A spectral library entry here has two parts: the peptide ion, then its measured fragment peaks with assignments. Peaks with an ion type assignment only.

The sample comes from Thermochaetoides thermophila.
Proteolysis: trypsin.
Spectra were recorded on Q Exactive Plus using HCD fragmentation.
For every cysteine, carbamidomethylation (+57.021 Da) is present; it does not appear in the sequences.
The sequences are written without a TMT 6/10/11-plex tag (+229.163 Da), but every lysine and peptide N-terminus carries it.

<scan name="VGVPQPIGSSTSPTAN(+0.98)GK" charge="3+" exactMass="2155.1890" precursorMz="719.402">
<mz_array>171.112 199.107 226.118 230.170 268.165 329.237 355.196 376.274 386.261 409.233 433.296 457.333 485.327 548.323 619.360 682.444 710.439 799.450 817.460 904.490 920.581 977.596 1005.539 1064.627 1236.623 1339.740</mz_array>
<intensity_array>0.06 0.06 0.09 0.24 0.08 0.04 0.05 0.18 0.06 0.11 0.46 0.06 0.49 0.30 0.21 0.07 1.00 0.05 0.56 0.14 0.09 0.07 0.06 0.05 0.09 0.04</intensity_array>
<ann>"internal-IG" "internal-PT" "internal-PQ" "tag ion" "internal-PIG" "b1" "internal-PIGS" "y1" "b2" "y6++" "y2" "a3" "b3" "y3" "y4" "a5" "b5" "y6-H2O" "y6" "y7" "b7" "b8" "y8" "b9" "y11" "b12"</ann>
</scan>
Confidence in the match: 99%

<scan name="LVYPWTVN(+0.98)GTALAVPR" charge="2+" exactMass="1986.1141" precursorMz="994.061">
<mz_array>136.075 175.118 230.169 255.144 272.171 315.258 343.253 414.326 442.321 577.389 605.385 784.466 882.471 888.518 899.490 971.545 985.052 989.565 998.557 1070.610 1088.631 1099.608 1203.666 1285.693 1382.739 1545.809 1644.871 1645.862</mz_array>
<intensity_array>0.05 0.09 0.77 0.09 0.13 0.20 0.59 0.13 0.72 0.13 0.64 1.00 0.04 0.08 0.34 0.04 0.08 0.10 0.10 0.05 0.09 0.17 0.12 0.09 0.68 0.19 0.06 0.07</intensity_array>
<ann>"immonium Y" "y1" "tag ion" "y2-NH3" "y2" "a1" "b1" "a2" "b2" "a3" "b3" "y8" "y9-NH3" "b5" "y9" "b6-H2O" "prec-H2O++" "b6" "y10" "b7-H2O" "b7" "y11" "b8" "y12" "y13" "y14" "y15" "y15 iso1"</ann>
</scan>
Confidence in the match: 99%

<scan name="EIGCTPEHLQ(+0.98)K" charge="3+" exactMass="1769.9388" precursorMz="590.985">
<mz_array>110.071 199.107 223.155 227.102 230.170 251.149 359.211 364.160 376.274 378.233 472.296 487.306 491.281 505.317 529.319 577.278 584.980 618.401 633.819 650.334 661.354 689.347 698.341 706.871 707.370 755.461 762.401 772.387 790.395 866.491 884.500 981.553 988.496 1016.489</mz_array>
<intensity_array>0.58 0.06 0.08 0.09 0.36 0.08 0.11 0.06 0.46 0.52 0.11 0.07 0.20 0.91 0.15 0.44 0.20 1.00 0.12 0.05 0.10 0.38 0.05 0.06 0.07 0.32 0.17 0.09 0.62 0.05 0.10 0.23 0.19 0.80</intensity_array>
<ann>"immonium H" "internal-TP" "internal-HL-CO" "internal-PE" "tag ion" "internal-HL" "b1" "internal-PEH" "y1" "y4++" "b2" "y2-H2O" "y6++" "y2" "b3" "b8++" "prec-H2O+++" "y3" "b9++" "y9++" "a4" "b4" "b10++" "y10++" "y10++ iso1" "y4" "a5" "b5-H2O" "b5" "y5-H2O" "y5" "y6" "a7" "b7"</ann>
</scan>
Confidence in the match: 99%

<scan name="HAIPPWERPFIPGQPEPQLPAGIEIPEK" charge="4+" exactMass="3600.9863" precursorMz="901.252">
<mz_array>110.071 120.080 226.118 227.102 230.169 301.688 339.201 367.228 376.274 438.264 452.214 468.244 505.317 551.349 581.327 602.370 715.454 730.896 787.444 844.498 928.510 1014.606 1041.559 1154.113 1182.689 1210.651 1211.154</mz_array>
<intensity_array>0.08 0.07 0.29 0.08 0.25 0.11 0.15 0.07 0.34 0.16 0.05 0.12 0.05 0.47 0.05 1.00 0.14 0.05 0.23 0.13 0.50 0.08 0.47 0.20 0.32 0.18 0.32</intensity_array>
<ann>"immonium H" "immonium F" "internal-QP" "internal-PE" "tag ion" "y3++" "internal-PQL" "b1" "y1" "b2" "internal-QPEP" "internal-EPQL" "y2" "b3" "internal-PAGIEI" "y3" "y4" "b10++" "b11++" "y5" "b14++" "y7" "b16++" "b18++" "y9" "b19++" "b19++ iso1"</ann>
</scan>
Confidence in the match: 99%

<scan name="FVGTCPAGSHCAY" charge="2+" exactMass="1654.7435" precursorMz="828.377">
<mz_array>110.071 133.042 136.075 197.102 204.079 225.097 226.118 230.169 232.074 270.102 298.096 349.242 377.237 413.148 442.148 448.311 476.306 532.199 533.327 550.206 606.381 613.299 622.306 634.375 702.322 737.839 766.409 794.405 862.347 934.498 962.494 1019.514 1078.554 1088.534 1106.548 1243.607</mz_array>
<intensity_array>0.97 0.08 0.07 0.09 0.15 0.10 0.09 0.53 0.20 0.10 0.24 0.15 0.32 0.13 0.08 0.08 0.25 0.06 0.17 0.20 0.11 0.21 0.40 0.34 0.44 0.08 0.24 1.00 0.22 0.16 0.50 0.55 0.32 0.36 0.95 0.07</intensity_array>
<ann>"immonium H" "immonium C(cam)" "immonium Y" "internal-SH-CO" "internal-CA-CO" "internal-SH" "internal-PAG" "tag ion" "internal-CA" "internal-HC-CO" "internal-HC" "a1" "b1" "y3" "internal-GSHC" "a2" "b2" "y4-H2O" "b3" "y4" "a4" "b10-H2O++" "b10++" "b4" "b11++" "b12++" "a5" "b5" "y8" "a7" "b7" "b8" "a9" "b9-H2O" "b9" "b10"</ann>
</scan>
Confidence in the match: 99%